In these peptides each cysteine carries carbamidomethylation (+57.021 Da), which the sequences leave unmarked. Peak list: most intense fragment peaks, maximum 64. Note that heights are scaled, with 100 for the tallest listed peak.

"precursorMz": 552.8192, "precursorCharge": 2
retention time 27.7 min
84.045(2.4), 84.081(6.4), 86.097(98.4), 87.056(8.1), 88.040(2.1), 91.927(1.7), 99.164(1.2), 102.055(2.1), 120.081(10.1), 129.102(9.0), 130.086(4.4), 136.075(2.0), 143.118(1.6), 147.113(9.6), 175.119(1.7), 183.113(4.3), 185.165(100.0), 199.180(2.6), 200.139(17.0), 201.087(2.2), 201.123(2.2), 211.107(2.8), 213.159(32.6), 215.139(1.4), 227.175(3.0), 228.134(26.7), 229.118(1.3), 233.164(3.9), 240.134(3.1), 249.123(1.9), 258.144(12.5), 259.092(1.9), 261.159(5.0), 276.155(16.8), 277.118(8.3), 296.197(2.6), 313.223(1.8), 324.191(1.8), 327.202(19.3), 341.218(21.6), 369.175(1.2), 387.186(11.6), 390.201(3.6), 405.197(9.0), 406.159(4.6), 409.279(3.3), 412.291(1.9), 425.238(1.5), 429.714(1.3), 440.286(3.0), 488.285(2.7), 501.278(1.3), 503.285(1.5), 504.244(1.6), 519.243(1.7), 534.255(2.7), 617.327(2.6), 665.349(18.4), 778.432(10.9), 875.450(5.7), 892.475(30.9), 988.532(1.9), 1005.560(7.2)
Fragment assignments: 84.05 immonium E-H2O | 84.08 immonium K-NH3 | 86.10 immonium L/I | 87.06 immonium N | 102.06 immonium E | 120.08 immonium F | 129.10 y1-H2O | 130.09 y1-NH3 | 147.11 y1 | 185.17 a2 | 199.18 internal-LI-CO | 200.14 internal-LN-CO | 213.16 b2 | 227.18 internal-LI | 228.13 internal-LN | 233.16 internal-IF-CO | 249.12 internal-FE-CO | 258.14 y2-H2O | 259.09 internal-EE | 261.16 internal-IF | 276.16 y2 | 277.12 internal-FE | 327.20 b3 | 341.22 internal-LNL | 387.19 y3-H2O | 390.20 internal-IFE | 405.20 y3 | 406.16 internal-FEE | 412.29 a4 | 440.29 b4 | 488.29 internal-NLIF | 503.29 y8^2 | 519.24 internal-IFEE | 534.26 y4-H2O | 665.35 y5 | 778.43 y6 | 875.45 y7-NH3 | 892.48 y7 | 988.53 y8-NH3 | 1005.56 y8
Call: VLNLIFEEK
Certainty: 0.99
Modifications: none; Precursor error: +1.1 ppm; Backbone bonds with an ion: 7 of 8; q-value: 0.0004; Protein's organism: Tepidanaerobacter acetatoxydans; Observed mass: 1103.624 Da; Stretches of unproven order: I5-F6

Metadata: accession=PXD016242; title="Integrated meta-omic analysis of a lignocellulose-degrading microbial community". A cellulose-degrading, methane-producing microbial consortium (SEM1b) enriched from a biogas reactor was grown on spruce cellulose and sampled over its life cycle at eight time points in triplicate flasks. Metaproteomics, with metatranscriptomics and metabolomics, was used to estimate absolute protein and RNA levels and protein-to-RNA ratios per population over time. Cells separated from substrate by centrifugation, bead-beating lysis, SDS-PAGE with each lane cut into 16 slices, in-gel trypsin digestion, C18 desalting; nanoLC-MS/MS on Q Exactive, 90 min gradient, data-dependent top-10, label-free quantification. Digested with trypsin. Fragmentation: HCD; instrument: Q Exactive.